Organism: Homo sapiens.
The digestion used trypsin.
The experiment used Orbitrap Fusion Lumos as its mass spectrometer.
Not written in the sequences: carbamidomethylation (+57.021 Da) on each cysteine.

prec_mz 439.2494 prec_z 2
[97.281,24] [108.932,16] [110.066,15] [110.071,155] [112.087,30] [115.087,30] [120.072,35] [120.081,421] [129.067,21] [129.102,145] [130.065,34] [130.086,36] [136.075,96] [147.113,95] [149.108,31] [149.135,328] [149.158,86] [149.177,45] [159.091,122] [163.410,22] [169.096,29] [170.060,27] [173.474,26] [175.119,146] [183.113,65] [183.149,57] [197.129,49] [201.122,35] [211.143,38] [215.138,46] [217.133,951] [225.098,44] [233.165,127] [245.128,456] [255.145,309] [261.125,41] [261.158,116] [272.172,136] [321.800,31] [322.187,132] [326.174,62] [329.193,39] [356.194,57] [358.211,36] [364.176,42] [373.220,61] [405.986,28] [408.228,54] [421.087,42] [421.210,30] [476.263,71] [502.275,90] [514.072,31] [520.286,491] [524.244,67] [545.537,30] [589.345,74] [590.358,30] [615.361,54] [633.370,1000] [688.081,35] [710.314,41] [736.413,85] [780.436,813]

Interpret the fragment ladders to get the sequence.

Precursor: m/z 439.2494; charge: 2+; neutral mass: 876.484 Da.

From the C-terminus, the y series, with water plus one proton (19.018) as its origin:
y1 175.119: +156.101 = R
y2 272.172: +97.053 = P
y3 373.220: +101.048 = T
y4 520.286: +147.066 = F
y5 633.370: +113.084 = L/I
y6 780.436: +147.066 = F
Last y ion to MH+: 97.06 = P

b series, read from the N-terminus, beginning at a proton (1.007):
b2 245.128: +244.121 = a mass that would fit F + P, or L/I + M
b3 358.211: +113.083 = L/I

The spectrum matches PFLFTPR, whose calculated mass is 876.486 Da. Note that the steps do not separate L from I.

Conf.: near certain, 99%
Assigned peaks:
  175.119 y1
  272.172 y2
  373.220 y3
  520.286 y4
  633.370 y5
  780.436 y6
  245.128 b2
  358.211 b3
  255.145 y2-NH3
  356.194 y3-NH3
  502.275 y4-H2O
  615.361 y5-H2O
  217.133 a2
  233.165 int(FL-CO)
  261.158 int(FL)
  408.228 int(FLF)
  112.087 R-NH3 immonium
  120.081 F immonium